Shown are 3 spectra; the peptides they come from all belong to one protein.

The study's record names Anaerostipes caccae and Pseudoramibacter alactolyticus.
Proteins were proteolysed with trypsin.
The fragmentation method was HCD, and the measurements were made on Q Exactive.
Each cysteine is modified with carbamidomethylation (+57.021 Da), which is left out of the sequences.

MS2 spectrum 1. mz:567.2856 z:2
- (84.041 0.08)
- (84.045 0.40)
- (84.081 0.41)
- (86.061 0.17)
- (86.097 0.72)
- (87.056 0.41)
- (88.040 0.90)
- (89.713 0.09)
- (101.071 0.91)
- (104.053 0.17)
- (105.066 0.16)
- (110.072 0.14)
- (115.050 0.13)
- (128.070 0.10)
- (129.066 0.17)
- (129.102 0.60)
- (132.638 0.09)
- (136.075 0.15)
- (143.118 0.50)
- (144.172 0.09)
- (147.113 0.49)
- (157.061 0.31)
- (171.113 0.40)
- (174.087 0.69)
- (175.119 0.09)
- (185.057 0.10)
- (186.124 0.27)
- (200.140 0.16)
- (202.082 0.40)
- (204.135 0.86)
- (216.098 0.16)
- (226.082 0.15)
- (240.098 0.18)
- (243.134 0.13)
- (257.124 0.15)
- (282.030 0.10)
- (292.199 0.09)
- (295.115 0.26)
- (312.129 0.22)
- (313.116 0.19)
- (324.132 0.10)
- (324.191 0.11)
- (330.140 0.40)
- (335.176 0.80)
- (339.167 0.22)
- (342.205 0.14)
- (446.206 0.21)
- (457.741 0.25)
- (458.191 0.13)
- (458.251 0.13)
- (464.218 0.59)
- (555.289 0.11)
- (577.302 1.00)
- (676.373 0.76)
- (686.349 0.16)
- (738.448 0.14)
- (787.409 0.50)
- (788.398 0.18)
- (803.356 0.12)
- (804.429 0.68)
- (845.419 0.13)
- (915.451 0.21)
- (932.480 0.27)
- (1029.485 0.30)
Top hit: NSQQVLEMGK
Probability: 99%
Other candidates: -
Ions assigned:
84.045  Imm-E-H2O
84.081  Imm-K-NH3
86.097  Imm-L/I
87.056  a(1)
101.071  Imm-Q
104.053  Imm-M
129.102  y(1)-H2O
147.113  y(1)
174.087  a(2)
185.057  b(2)-NH3
186.124  y(2)-H2O
202.082  b(2)
204.135  y(2)
216.098  SQ internal
243.134  LE internal
257.124  QQ internal
312.129  b(3)-H2O
313.116  b(3)-NH3
324.191  VLE-H2O internal
330.140  b(3)
335.176  y(3)
342.205  VLE internal
446.206  y(4)-H2O
457.741  y(8)-H2O²⁺
464.218  y(4)
577.302  y(5)
676.373  y(6)
787.409  y(7)-NH3
804.429  y(7)
932.480  y(8)

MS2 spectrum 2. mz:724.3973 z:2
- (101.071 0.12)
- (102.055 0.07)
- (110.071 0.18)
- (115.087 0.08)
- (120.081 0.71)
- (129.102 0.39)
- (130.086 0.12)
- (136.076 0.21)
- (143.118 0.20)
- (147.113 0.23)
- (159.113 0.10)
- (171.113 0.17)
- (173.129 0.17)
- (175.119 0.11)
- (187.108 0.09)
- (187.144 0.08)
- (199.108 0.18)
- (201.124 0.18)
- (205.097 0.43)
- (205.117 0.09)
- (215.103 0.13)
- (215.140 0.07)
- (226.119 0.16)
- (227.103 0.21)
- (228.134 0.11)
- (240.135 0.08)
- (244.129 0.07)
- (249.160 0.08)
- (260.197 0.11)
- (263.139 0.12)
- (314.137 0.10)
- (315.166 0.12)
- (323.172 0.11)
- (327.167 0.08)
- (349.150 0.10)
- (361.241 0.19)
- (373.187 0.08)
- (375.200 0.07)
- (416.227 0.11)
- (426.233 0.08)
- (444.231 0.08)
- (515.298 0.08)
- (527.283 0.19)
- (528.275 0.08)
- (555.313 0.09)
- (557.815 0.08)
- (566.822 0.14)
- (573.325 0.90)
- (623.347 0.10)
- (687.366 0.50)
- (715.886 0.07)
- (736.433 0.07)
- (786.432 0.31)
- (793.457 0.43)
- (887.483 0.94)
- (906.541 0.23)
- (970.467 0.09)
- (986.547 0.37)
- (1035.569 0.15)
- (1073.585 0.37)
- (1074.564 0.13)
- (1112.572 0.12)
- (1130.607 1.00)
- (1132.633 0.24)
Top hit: FGIGSVTVNPDTLK
Probability: 99%
Other candidates: -
Ions assigned:
120.081  Imm-F
129.102  y(1)-H2O
130.086  y(1)-NH3
143.118  GI-CO internal
147.113  y(1)
159.113  SV-CO internal
171.113  GI internal
173.129  VT-CO internal
187.108  SV internal
187.144  TL-CO internal
201.124  VT internal
205.097  b(2)
215.140  TL internal
226.119  GSV-H2O internal
228.134  GIG internal
244.129  GSV internal
260.197  y(2)
314.137  PDT internal
315.166  TVN internal
361.241  y(3)
375.200  b(4)
555.313  y(5)-H2O
573.325  y(5)
687.366  y(6)
715.886  parent-NH3²⁺
786.432  y(7)
887.483  y(8)
986.547  y(9)
1073.585  y(10)
1130.607  y(11)

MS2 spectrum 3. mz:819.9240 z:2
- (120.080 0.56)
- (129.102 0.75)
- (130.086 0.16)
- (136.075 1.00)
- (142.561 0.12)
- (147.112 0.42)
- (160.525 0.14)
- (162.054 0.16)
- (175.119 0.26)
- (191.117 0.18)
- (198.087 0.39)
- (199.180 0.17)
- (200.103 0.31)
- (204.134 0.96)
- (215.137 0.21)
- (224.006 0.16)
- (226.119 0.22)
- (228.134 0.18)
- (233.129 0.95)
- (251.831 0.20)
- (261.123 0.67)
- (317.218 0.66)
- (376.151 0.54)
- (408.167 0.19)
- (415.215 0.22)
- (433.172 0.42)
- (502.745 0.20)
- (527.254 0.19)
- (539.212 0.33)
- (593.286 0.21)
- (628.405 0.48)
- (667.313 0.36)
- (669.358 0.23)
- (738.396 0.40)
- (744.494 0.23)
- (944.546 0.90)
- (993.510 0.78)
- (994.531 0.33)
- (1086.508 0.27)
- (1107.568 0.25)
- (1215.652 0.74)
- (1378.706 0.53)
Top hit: YPYDGVTTNPTILGK
Probability: 99%
Other candidates: -
Ions assigned:
129.102  y(1)-H2O
130.086  y(1)-NH3
136.075  Imm-Y
147.112  y(1)
204.134  y(2)
215.137  TI internal
233.129  a(2)
261.123  b(2)
317.218  y(3)
376.151  PYD internal
433.172  PYDG internal
539.212  b(4)
628.405  y(6)
738.396  y(14)²⁺
944.546  y(9)
1215.652  y(12)
1378.706  y(13)

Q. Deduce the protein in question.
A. Fructose-6-phosphate aldolase (ANACAC_02723, B0MGK5, Anaerostipes caccae).

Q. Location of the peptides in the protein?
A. YPYDGVTTNPTILGK (20-34), NSQQVLEMGK (171-180), FGIGSVTVNPDTLK (181-194).

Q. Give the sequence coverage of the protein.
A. Covered residues: 39/226 (17%).